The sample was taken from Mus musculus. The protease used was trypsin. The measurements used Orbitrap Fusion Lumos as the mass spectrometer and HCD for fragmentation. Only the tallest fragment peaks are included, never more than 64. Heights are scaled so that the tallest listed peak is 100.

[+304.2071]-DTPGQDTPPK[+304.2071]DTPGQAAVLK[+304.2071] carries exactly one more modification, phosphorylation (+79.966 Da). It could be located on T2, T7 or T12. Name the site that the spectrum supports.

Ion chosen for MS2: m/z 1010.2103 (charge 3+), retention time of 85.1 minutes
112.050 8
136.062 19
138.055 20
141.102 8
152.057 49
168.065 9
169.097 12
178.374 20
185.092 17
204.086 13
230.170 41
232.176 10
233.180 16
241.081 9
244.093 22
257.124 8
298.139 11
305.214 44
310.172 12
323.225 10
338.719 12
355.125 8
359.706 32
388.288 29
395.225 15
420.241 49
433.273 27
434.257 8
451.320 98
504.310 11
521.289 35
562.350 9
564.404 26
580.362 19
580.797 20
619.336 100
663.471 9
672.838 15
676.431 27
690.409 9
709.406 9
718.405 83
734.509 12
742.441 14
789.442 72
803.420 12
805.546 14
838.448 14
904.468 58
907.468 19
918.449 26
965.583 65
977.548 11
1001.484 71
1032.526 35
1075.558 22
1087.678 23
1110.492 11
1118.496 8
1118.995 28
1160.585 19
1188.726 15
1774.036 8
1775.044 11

Modification site T7, peptide [+304.2071]-DTPGQDT[+79.9663]PPK[+304.2071]DTPGQAAVLK[+304.2071]. Supporting ion data: b2+ at 521.289, b5+ at 803.420 and b6+ at 918.449. Fit: T7, not T2. What is seen for y13++ at 965.583 and y9+ at 1188.726 fits T7 and does not fit T12.

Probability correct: 0.99
Peak identities: 451.320 is y1+, 1001.484 is b7-H3PO4+, 965.583 is y13++, 420.241 is b1+, 305.214 is whole tag, 521.289 is b2+, 564.404 is y2+, 918.449 is b6+, 1087.678 is y8+, 1188.726 is y9+, 742.441 is internal-PPK[+304.2071]D, 805.546 is y5+, 803.420 is b5+, 734.509 is y4+, 977.548 is prec-H3PO4+++, 663.471 is y3+, 257.124 is internal-GQA